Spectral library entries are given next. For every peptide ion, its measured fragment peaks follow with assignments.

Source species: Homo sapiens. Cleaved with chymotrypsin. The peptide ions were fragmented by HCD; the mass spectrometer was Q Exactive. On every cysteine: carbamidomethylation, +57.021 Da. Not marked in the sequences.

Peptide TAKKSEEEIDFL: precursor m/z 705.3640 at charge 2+
120.081 | 92 [imm. F]
129.102 | 56
132.102 | 11 [y1]
136.076 | 28
145.097 | 25 [a2]
159.091 | 6
166.086 | 14
173.092 | 22 [b2]
173.129 | 9
182.081 | 11
188.071 | 11
201.122 | 9 [internal-ID-CO]
205.096 | 7
212.103 | 10
215.138 | 7
226.118 | 6
229.117 | 8 [internal-ID]
235.107 | 49 [internal-DF-CO]
263.102 | 34 [internal-DF]
279.133 | 22
279.169 | 53 [y2]
280.140 | 8
280.168 | 7
429.280 | 7 [b4]
443.217 | 7 [b8-H2O(2+)]
452.224 | 19 [b8(2+)]
480.234 | 7
494.224 | 9
494.769 | 16
508.765 | 12 [b9(2+)]
509.737 | 9
525.758 | 6
557.278 | 9 [b10-H2O(2+)]
566.280 | 100 [b10(2+)]
583.273 | 10
617.305 | 7
625.816 | 17
631.314 | 7
639.814 | 19 [b11(2+)]
645.350 | 7 [b6]
677.692 | 6
687.354 | 6
696.350 | 11 [prec-H2O(2+)]
696.868 | 7
699.025 | 6
716.351 | 7
733.868 | 7
774.399 | 13 [b7]
831.370 | 9
844.440 | 13
861.984 | 22
903.441 | 26 [b8]
959.471 | 13
967.472 | 7
998.519 | 8 [b9-H2O]
1016.525 | 28 [b9]
1018.470 | 7
1102.556 | 8
1106.538 | 10
1113.545 | 9 [b10-H2O]
1130.541 | 10
1131.551 | 59 [b10]
1165.540 | 7
1278.618 | 8 [b11]
How sure: almost certain, 99%

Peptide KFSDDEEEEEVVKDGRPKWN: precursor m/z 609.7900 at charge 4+
120.081 | 29 [imm. F]
129.102 | 100
130.050 | 9
132.102 | 15
133.061 | 13 [y1]
136.076 | 9
169.134 | 13
182.081 | 9
197.129 | 9
200.140 | 11
207.113 | 9
241.082 | 18 [internal-EE-H2O]
259.092 | 19 [internal-EE]
276.171 | 8 [b2]
355.070 | 12
370.695 | 14 [y6-NH3(2+)]
379.209 | 80 [y6(2+)]
478.229 | 10 [b4]
480.253 | 10
499.221 | 13
500.770 | 27 [y8(2+)]
535.304 | 15
541.792 | 8 [y9-NH3(2+)]
544.288 | 8 [y4]
550.304 | 40 [y9(2+)]
568.327 | 9
591.328 | 8 [y10-NH3(2+)]
593.256 | 31 [b5]
599.839 | 34 [y10(2+)]
601.271 | 9
605.529 | 13 [prec-NH3(4+)]
605.780 | 11 [prec-NH3(4+)+i]
655.355 | 12 [y11-H2O(2+)]
655.853 | 17 [y11-H2O(2+)+i]
664.359 | 41 [y11(2+)]
671.039 | 14
709.367 | 13
719.877 | 14 [y12-H2O(2+)]
720.374 | 18 [y12-NH3(2+)]
722.297 | 37 [b6]
728.881 | 36 [y12(2+)]
733.347 | 12
757.410 | 17 [y6]
775.889 | 8
784.398 | 11 [y13-H2O(2+)]
784.891 | 17 [y13-NH3(2+)]
793.402 | 30 [y13(2+)]
808.431 | 8
832.412 | 8
840.367 | 20 [b14(2+)]
849.413 | 9 [y14-NH3(2+)]
851.340 | 37 [b7]
857.921 | 12 [y14(2+)]
858.421 | 15 [y14(2+)+i]
872.436 | 23 [y7]
980.379 | 25 [b8]
992.446 | 15
1000.534 | 18 [y8]
1006.060 | 13
1037.475 | 10 [y17(2+)]
1080.989 | 8 [y18(2+)]
1099.602 | 9 [y9]
1109.425 | 11 [b9]
1238.466 | 11 [b10]
How sure: almost certain, 99%

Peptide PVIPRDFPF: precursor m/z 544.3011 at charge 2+
120.081 | 21 [imm. F]
120.226 | 2
122.787 | 2
129.102 | 8
132.102 | 6
136.075 | 3
143.117 | 3
160.340 | 3
166.086 | 8 [y1]
169.098 | 2
169.133 | 87 [a2]
171.113 | 3
182.080 | 4
183.149 | 2
185.128 | 2
185.165 | 4 [internal-VI-CO]
187.144 | 2
188.070 | 4
197.128 | 97 [b2]
201.124 | 14
205.097 | 3
212.103 | 9
213.160 | 3 [internal-VI]
226.154 | 4
227.102 | 3
229.154 | 8
231.170 | 4
233.148 | 4
263.139 | 24 [y2]
297.192 | 3
310.211 | 8 [b3]
314.207 | 8
318.181 | 3
339.700 | 6 [b6(2+)]
413.233 | 5 [b7(2+)]
470.334 | 3
516.256 | 4 [internal-PRDF]
517.286 | 3
598.297 | 2
629.336 | 3
645.365 | 4
678.395 | 7 [b6]
687.904 | 4
701.904 | 7
710.921 | 3
761.471 | 6
762.478 | 10
778.387 | 100 [y6]
797.476 | 11
825.464 | 18 [b7]
842.435 | 5
874.453 | 3
891.470 | 68 [y7]
990.539 | 31 [y8]
How sure: almost certain, 99%